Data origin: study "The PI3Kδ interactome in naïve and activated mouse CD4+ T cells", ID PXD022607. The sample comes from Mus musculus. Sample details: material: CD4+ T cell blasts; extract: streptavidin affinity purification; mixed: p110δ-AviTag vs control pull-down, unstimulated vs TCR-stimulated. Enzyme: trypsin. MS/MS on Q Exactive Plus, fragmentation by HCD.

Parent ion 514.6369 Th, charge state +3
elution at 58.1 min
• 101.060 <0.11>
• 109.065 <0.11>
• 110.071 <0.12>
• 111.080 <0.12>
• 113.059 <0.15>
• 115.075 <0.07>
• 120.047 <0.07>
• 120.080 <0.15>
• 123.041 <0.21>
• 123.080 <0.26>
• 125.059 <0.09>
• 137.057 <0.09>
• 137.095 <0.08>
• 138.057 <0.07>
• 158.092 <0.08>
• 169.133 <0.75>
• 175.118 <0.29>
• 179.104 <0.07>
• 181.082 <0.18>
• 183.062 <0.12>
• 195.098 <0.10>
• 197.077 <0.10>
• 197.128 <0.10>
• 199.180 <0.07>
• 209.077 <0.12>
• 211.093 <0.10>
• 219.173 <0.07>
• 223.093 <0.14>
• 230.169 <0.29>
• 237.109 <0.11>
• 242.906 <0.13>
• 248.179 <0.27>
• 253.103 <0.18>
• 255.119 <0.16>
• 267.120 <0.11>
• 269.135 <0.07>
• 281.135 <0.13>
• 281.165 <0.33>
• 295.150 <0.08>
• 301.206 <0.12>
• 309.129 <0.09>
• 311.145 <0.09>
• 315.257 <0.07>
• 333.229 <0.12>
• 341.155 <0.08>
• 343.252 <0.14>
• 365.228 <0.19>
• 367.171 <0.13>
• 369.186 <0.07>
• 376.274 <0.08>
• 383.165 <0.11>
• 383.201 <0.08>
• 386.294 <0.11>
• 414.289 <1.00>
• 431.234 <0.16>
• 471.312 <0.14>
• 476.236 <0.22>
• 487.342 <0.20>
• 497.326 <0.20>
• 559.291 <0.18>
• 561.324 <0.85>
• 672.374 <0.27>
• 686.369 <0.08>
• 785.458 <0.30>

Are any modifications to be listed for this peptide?
Yes (a TMT 6/10/11-plex tag on the N-terminus and oxidation on M3).

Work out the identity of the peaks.
mz,ion
175.12,y1
431.23,y4
559.29,y5
672.37,y6
785.46,y7
301.21,b1
414.29,b2
561.32,b3
158.09,y1-NH3
497.33,b3-CH4SO
386.29,a2
230.17,whole tag

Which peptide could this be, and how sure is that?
{"(tmt)-ALM(ox)PVLLQGQAR": "99%"}

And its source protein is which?
Phosphatidylserine lipase ABHD16A (Abhd16a, Q9Z1Q2), residues 232 to 243.

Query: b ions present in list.
b1, b2 and b3.